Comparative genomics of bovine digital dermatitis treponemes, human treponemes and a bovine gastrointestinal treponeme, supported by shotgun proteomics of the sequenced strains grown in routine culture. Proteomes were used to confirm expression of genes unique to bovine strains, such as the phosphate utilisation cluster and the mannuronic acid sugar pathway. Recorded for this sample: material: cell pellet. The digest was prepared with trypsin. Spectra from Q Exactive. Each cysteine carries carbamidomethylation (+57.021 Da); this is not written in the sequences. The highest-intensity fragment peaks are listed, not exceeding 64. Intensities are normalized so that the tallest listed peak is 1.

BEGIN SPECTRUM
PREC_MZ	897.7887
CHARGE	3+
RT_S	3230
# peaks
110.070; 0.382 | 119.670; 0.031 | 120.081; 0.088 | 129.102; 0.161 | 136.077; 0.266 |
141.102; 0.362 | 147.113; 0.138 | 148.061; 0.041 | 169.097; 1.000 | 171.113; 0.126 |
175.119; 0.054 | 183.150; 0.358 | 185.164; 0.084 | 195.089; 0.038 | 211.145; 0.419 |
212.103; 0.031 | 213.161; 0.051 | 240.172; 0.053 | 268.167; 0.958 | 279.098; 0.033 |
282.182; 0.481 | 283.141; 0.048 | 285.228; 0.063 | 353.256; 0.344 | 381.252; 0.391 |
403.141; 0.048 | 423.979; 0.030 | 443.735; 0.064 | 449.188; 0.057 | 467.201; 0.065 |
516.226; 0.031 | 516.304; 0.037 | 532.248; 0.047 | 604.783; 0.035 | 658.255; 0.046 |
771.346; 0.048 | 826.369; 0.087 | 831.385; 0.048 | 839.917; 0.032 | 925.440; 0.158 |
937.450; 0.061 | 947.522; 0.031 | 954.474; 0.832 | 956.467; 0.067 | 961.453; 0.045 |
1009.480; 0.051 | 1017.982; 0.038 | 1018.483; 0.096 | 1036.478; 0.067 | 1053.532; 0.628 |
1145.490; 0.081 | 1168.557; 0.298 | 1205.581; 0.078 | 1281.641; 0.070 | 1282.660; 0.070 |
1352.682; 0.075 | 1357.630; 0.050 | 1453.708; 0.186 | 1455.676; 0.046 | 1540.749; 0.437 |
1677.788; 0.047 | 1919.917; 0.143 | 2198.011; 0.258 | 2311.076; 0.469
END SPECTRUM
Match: LPAVIYDNAGHSTAIDVPYRDFEK
Confidence in the match: 99%
Lower-ranked matches: none found
Modified residues: none
Elemental formula: C122H183N31O38
Bonds covered: 14 of 23
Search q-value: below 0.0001
From protein: Large ribosomal subunit protein bL25 (rplY, A0AA87TEQ7)
Location: 28-51
Measured neutral mass: 2690.344 Da
Peak identities: 110.070 -> imm H, 120.081 -> imm F, 129.102 -> y1-H2O, 136.077 -> imm Y, 141.102 -> PA-CO internal, 147.113 -> y1, 169.097 -> PA internal, 171.113 -> AV internal, 183.150 -> a2, 185.164 -> VI-CO internal, 195.089 -> GH internal, 211.145 -> b2, 213.161 -> VI internal, 268.167 -> PAV internal, 279.098 -> YD internal, 282.182 -> b3, 353.256 -> a4, 381.252 -> b4, 532.248 -> PYRD internal, 937.450 -> y7-NH3, 954.474 -> y7, 1009.480 -> y18-NH3^2, 1017.982 -> y18^2, 1053.532 -> y8, 1168.557 -> y9, 1205.581 -> y21^2, 1281.641 -> y10, 1352.682 -> y11, 1453.708 -> y12, 1540.749 -> y13, 1919.917 -> y17, 2198.011 -> y19, 2311.076 -> y20